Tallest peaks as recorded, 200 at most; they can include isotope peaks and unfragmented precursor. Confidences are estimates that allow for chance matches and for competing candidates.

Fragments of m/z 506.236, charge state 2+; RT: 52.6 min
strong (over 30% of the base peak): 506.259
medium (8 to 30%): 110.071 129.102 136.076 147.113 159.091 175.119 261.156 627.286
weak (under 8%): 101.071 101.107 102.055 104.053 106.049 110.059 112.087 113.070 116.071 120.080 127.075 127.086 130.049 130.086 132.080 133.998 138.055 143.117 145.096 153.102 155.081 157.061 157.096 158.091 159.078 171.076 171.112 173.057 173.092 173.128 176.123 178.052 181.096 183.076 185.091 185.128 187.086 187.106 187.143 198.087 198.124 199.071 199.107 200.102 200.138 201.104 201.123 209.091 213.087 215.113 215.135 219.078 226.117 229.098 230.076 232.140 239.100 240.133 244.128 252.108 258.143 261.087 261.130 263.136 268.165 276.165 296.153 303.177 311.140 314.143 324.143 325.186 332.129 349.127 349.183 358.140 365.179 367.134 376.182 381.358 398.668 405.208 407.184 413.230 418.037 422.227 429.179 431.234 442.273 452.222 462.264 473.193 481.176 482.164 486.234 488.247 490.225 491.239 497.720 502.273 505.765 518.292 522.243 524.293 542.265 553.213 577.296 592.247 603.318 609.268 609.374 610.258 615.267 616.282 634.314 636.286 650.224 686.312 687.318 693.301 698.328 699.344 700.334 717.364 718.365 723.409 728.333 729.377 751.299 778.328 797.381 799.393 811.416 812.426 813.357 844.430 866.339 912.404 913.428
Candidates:
1. [+27.9949]-GIWHNDNK (confidence 0.85)
2. other (confidence 0.15)
PTMs: formylation on the N-terminus; Explained intensity: 30%; Backbone bonds with an ion: 6 of 7; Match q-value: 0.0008; Observed mass: 1010.457 Da; Order not fixed by the main ion series: G1-I2
Fragment matches:
ion	m/z
imm K	101.11
imm H	110.07
y1-H2O	129.10
y1-NH3	130.09
y1	147.11
imm W	159.09
a2	171.11
b2-H2O	181.10
b2	199.11
y2-NH3	244.13
y2	261.16
y5++	314.14
int(HND)	367.13
y3	376.18
y6-NH3++	398.67
y6++	407.18
y4-NH3	473.19
int(HNDN)	481.18
y4	490.23
precursor-NH3++	497.72
b4	522.24
int(WHND)	553.21
y5-H2O	609.27
y5-NH3	610.26
y5	627.29
b5	636.29
b6	751.30
y6	813.36

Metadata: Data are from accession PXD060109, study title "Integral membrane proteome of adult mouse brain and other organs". The biological source of the sample is Mus musculus. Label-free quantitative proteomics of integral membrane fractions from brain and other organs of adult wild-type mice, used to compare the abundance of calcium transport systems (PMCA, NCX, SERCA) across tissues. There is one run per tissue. Experimental condition: genotype: wild type; material: forebrain; extract: integral membrane fraction (carbonate-extracted); time: adult. Protease used: trypsin.